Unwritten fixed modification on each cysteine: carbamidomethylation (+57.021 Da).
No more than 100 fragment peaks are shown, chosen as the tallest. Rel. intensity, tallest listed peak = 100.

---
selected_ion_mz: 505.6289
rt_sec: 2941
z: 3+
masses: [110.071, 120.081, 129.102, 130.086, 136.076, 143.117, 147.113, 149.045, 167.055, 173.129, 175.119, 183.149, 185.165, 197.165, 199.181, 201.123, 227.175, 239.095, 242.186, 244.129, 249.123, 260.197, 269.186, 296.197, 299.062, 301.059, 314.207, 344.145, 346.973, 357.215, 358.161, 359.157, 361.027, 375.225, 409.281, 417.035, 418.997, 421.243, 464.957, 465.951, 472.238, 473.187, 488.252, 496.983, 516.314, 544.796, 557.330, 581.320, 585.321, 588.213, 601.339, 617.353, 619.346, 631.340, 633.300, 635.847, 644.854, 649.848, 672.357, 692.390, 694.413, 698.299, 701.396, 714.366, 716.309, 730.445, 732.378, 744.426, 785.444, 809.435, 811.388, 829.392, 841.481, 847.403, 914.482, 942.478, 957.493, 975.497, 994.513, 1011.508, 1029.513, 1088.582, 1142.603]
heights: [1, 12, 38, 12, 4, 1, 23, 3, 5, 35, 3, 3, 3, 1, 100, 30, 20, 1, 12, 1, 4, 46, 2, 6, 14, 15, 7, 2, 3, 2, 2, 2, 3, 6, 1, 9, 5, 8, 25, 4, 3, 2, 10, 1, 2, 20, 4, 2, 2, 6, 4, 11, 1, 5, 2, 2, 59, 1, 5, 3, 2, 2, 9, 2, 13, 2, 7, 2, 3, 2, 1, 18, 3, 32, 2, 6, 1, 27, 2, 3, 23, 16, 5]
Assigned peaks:
  147.113 y1 +K
  260.197 y2 +I
  375.225 y3 +D
  617.353 y5 +LE
  732.378 y6 +D
  847.403 y7 +D
  975.497 y8 +K
  488.252 y8^2
  1088.582 y9 +I
  544.796 y9^2
  601.339 y10^2 +I
  644.854 y11^2 +S
  701.396 y12^2 +I
  227.175 b2 +LI
  314.207 b3 +S
  129.102 y1-18
  130.086 y1-17
  242.186 y2-18
  357.215 y3-18
  714.366 y6-18
  829.392 y7-18
  957.493 y8-18
  635.847 y11-18^2
  692.390 y12-18^2
  296.197 b3-18
  409.281 b4-18
  199.181 a2
  173.129 internal IS-28
  201.123 internal IS
  244.129 internal KD
  344.145 internal DDL
  358.161 internal DLE
  359.157 internal KDD
  472.238 internal IKDD
  473.187 internal DDLE
Putative peptide: LISIIKDDLEDIK [0.99]
Modified residues: none
Intensity explained: 71%
Bond coverage: 11 of 12
Protein match: Nucleoporin p54 (NUP54, Q7Z3B4)
Position in protein: 477-489
Protein's organism: Homo sapiens
Precursor neutral mass: 1513.865 Da
Residues whose order the peaks leave open: L9-E10

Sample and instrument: Sample organism: Homo sapiens. MS/MS fragmentation: HCD.